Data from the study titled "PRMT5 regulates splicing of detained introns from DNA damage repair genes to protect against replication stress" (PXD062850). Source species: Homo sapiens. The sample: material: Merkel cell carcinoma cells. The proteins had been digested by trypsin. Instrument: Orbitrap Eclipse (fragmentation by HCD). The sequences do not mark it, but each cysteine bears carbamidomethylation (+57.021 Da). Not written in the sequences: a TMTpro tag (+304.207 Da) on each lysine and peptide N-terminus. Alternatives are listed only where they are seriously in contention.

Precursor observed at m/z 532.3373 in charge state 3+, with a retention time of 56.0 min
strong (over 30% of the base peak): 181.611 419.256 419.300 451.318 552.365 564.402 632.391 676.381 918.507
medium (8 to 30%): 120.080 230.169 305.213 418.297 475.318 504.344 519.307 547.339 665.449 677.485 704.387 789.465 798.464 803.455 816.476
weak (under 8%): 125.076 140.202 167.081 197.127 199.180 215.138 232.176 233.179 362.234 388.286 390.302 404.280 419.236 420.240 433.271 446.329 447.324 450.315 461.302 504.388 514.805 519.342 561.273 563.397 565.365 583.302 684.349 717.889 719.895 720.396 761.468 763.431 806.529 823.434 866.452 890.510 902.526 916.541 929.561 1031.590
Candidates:
  LEEIEIIK	90%
Mods: only the fixed ones
Molecular formula: C61[13C]14H129N11[15N]4O21
Calculated mass: 1593.9839 Da
Explained intensity: 42%
Protein: NFX1-type zinc finger-containing protein 1 (ZNFX1, Q9P2E3)
Residues: 1640-1647
Species: Homo sapiens
Peak identities: 305.213: tag ion, 390.302: a1, 418.297: b1, 451.318: y1, 519.342: a2, 547.339: b2, 564.402: y2, 676.381: b3, 677.485: y3, 761.468: a4, 789.465: b4, 806.529: y4, 890.510: a5, 918.507: b5, 1031.590: b6